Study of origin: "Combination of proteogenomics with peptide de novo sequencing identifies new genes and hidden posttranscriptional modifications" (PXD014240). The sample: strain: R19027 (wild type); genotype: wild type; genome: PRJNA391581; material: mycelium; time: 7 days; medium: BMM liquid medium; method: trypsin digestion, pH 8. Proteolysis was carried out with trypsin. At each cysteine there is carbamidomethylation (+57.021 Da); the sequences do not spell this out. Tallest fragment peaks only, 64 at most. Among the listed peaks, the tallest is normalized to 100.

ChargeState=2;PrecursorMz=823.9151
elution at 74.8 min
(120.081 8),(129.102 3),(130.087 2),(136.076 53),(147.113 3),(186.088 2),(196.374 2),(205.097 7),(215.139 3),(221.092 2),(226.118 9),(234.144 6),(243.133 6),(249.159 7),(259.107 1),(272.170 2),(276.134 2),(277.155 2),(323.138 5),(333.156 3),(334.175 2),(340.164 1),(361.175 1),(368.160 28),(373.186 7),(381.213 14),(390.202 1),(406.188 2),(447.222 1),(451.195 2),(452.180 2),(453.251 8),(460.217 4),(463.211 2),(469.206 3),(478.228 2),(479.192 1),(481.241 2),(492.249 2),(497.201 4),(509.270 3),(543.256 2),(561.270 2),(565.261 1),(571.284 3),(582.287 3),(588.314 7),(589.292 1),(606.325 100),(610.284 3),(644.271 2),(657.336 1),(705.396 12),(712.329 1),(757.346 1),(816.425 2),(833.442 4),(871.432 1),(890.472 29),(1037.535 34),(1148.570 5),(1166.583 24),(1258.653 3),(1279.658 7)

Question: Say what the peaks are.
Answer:
| m/z | ion |
|---|---|
| 147.113 | y1 |
| 234.144 | y2 |
| 381.213 | y3 |
| 509.270 | y4 |
| 606.325 | y5 |
| 705.396 | y6 |
| 833.442 | y7 |
| 890.472 | y8 |
| 1037.535 | y9 |
| 1166.583 | y10 |
| 1279.658 | y11 |
| 205.097 | b2 |
| 368.160 | b3 |
| 481.241 | b4 |
| 610.284 | b5 |
| 757.346 | b6 |
| 129.102 | y1-H2O |
| 130.087 | y1-NH3 |
| 492.249 | y4-NH3 |
| 588.314 | y5-H2O |
| 589.292 | y5-NH3 |
| 816.425 | y7-NH3 |
| 1148.570 | y10-H2O |
| 340.164 | a3 |
| 453.251 | a4 |
| 582.287 | a5 |
| 186.088 | int(GQ) |
| 215.139 | int(IE-CO) |
| 221.092 | int(GY) |
| 226.118 | int(PQ) |
| 243.133 | int(IE) |
| 249.159 | int(YI-CO) |
| 276.134 | int(QF) |
| 277.155 | int(YI) |
| 333.156 | int(FGQ) |
| 334.175 | int(GYI) |
| 373.186 | int(PQF) |
| 390.202 | int(IEF) |
| 447.222 | int(IEFG) |
| 460.217 | int(PQFS) |
| 120.081 | Imm-F |
| 136.076 | Imm-Y |

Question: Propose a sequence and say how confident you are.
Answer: {"FGYIEFGQVPQFSK": "99%"}

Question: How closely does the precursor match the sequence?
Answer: Since the calculated m/z is 823.9143, the error works out to +1.0 ppm.